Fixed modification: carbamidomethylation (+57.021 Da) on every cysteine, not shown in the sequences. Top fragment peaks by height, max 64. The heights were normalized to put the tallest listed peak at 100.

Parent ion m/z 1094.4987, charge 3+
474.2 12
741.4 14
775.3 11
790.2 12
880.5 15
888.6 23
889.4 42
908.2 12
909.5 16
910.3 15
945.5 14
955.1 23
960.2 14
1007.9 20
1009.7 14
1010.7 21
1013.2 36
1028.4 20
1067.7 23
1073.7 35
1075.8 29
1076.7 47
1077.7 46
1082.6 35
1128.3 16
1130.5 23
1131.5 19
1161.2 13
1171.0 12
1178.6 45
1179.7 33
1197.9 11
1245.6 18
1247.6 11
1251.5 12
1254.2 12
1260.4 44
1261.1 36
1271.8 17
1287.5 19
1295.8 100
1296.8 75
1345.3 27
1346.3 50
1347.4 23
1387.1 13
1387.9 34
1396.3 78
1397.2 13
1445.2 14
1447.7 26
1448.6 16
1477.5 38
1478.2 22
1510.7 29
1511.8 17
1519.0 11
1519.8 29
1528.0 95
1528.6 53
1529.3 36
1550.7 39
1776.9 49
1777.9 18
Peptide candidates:
1. VQTYTVAYTAQFHNPLTTDNQM(ox)SYNDSR, almost certain, 99%
PTMs: oxidation on M22; Formula: C141H209N39O50S; Calculated monoisotopic mass: 3280.4731 Da; Error: +0.4 ppm; Explained intensity: 45%; Backbone bonds with an ion: 16 of 27; Organism: Mycobacterium tuberculosis; Stretches of unproven order: V1-Q2, Y4-T5, A10-Q11, H13-L16, N20-Q21, S23-Y24, N25-R28
Explained peaks:
741.4 y6
1130.5 y9
1245.6 y10
1346.3 y11
1447.7 y12
955.1 y16(2+)
1028.4 y17(2+)
1128.3 y19(2+)
1178.6 y20(2+)
1260.4 y21(2+)
1295.8 y22(2+)
1345.3 y23(2+)
1477.5 y25(2+)
1528.0 y26(2+)
1076.7 b19(2+)
1197.9 b21(2+)
1396.3 b24(2+)
1067.7 b19-H2O(2+)
474.2 y4-NH3 or b4-H2O
1510.7 b13 or b26(2+)
1131.5 y9+i
1347.4 y11+i
1448.6 y12+i

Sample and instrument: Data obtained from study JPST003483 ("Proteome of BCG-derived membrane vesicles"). The origin of the sample is Mycobacterium tuberculosis variant bovis BCG. Sample details: strain: BCG; material: membrane vesicles; extract: SDS-PAGE in-gel tryptic digest. Digestion of the proteins employed trypsin. Instrument | LTQ Orbitrap Velos Pro. Fragments were measured at unit resolution, so match them within 0.5 m/z.